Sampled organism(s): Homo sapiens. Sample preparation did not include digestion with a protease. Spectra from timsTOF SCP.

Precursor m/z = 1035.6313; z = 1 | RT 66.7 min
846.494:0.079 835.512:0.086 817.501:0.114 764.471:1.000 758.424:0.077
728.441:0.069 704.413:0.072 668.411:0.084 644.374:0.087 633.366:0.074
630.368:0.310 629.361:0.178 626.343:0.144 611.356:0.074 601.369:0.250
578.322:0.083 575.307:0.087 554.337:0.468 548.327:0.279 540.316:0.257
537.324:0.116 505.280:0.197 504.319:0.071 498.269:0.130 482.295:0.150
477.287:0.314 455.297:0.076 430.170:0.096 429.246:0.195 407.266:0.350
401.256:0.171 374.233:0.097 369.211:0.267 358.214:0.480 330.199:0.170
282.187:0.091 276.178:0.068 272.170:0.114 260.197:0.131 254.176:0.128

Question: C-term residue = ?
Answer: L/I = leucine or isoleucine.

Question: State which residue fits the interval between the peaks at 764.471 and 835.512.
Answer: The observed gap, 71.041, agrees with the residue mass of alanine (A), 71.037.

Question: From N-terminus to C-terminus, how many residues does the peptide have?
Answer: 9 residues.

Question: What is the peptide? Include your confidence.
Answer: SLAPLFFKL
Match confidence: very strong
Lower-ranked matches: none

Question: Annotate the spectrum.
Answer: 260.197 y2; 272.170 b3; 358.214 PLF internal; 369.211 b4; 407.266 y3; 429.246 APLF internal; 482.295 b5; 505.280 PLFF internal; 537.324 y4-NH3; 554.337 y4; 601.369 a6; 611.356 b6-H2O; 629.361 b6; 758.424 b7-H2O; 764.471 y6; 835.512 y7

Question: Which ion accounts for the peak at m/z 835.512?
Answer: m/z 835.512 is identified as y7, representing the last 7 residues (APLFFKL), charge 1+.

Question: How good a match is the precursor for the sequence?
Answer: With a calculated m/z of 1035.6237, the error comes to +7.3 ppm.